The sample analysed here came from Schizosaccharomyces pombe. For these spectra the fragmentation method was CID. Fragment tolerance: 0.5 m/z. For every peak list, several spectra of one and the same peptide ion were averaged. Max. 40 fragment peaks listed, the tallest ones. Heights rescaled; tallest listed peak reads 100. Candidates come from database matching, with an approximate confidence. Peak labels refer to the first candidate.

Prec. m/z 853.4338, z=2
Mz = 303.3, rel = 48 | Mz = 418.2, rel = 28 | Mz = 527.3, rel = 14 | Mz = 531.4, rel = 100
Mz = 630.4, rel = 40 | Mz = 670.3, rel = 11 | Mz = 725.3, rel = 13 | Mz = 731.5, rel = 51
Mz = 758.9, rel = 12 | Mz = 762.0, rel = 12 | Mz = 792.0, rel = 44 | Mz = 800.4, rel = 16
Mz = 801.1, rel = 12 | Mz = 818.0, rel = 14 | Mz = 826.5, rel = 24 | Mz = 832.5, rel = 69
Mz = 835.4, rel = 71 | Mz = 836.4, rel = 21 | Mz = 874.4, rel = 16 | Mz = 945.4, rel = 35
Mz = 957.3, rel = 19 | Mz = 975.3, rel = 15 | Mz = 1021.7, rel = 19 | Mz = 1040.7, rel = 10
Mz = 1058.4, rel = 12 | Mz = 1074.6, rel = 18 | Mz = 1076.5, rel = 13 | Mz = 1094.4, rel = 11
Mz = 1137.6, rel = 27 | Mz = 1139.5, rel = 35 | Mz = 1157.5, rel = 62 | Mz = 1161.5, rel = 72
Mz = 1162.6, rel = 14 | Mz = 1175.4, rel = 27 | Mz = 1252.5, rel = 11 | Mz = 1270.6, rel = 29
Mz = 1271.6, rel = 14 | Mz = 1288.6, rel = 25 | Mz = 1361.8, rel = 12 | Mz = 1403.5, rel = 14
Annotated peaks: y2 (303.3) | y3 (418.2) | b5-H2O (527.3) | y4 (531.4) | y5 (630.4) | y6 (731.5) | y14-H2O(2+) (801.1) | y7 (832.5) | b8 (874.4) | y8 (945.4) | b9-H2O (957.3) | b9 (975.3) | b10-H2O (1058.4) | y9 (1074.6) | b10 (1076.5) | b11-H2O (1157.5) | y10 (1161.5) | y10 M+1 (1162.6) | b11 (1175.4) | b12-H2O (1270.6) | b12 (1288.6) | y12 (1361.8) | b13 (1403.5)
Leading candidate: SQESISELTTVLDQR
Match probability: 0.99
PTMs: none | Molecular formula: C70H120N20O29 | Backbone bonds with an ion: 10 of 14 | Source protein: Structural maintenance of chromosomes protein 3 (psm3, O42649) | Species: Schizosaccharomyces pombe